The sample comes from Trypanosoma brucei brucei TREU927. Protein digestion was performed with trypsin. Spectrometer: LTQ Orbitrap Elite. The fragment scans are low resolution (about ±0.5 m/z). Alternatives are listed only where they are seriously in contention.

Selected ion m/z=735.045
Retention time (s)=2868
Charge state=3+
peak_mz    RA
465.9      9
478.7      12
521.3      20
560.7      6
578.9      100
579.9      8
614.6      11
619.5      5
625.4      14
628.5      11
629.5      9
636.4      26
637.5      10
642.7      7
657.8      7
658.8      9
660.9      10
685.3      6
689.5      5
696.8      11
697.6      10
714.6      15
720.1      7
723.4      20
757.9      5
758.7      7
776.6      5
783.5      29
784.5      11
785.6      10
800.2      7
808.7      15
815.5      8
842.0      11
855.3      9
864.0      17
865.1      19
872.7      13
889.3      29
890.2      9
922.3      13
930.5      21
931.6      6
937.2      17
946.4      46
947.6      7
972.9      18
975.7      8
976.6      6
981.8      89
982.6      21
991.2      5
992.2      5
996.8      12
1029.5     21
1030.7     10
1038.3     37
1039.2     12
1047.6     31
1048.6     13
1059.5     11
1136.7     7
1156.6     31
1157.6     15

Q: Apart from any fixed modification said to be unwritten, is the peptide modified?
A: None to report.

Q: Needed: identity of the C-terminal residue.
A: R, that is, arginine.

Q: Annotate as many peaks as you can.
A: 521.3 = y4, 636.4 = y5 +D, 783.5 = y6 +F, 930.5 = y7 +F, 465.9 = y7²⁺, 1059.5 = y8 +E, 1156.6 = y9 +P, 578.9 = y9²⁺, 657.8 = y11²⁺ +GT, 714.6 = y12²⁺ +L, 757.9 = y13²⁺ +S, 808.7 = y14²⁺ +T, 872.7 = y15²⁺ +Q, 946.4 = y16²⁺ +F, 981.8 = y17²⁺ +A, 1038.3 = y18²⁺ +I, 689.5 = b6, 776.6 = b7 +S, 1047.6 = b10 +LGT, 842.0 = b15²⁺, 628.5 = b12-H2O²⁺, 931.6 = y7 M+1, 1048.6 = b10 M+1, 1157.6 = y9 M+1

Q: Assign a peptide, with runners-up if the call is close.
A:
1. KIAFQTSLGTPEFFDMSKR	99%

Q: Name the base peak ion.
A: It is y9²⁺ at m/z 578.9: the last 9 residues (PEFFDMSKR), charge 2+.

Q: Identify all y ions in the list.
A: y4, y5, y6, y7, y8, y9, y11, y12, y13, y14, y15, y16, y17 and y18.

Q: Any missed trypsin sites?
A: 2 altogether: after K1 and K18.

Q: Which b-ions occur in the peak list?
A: b6, b7, b10 and b15.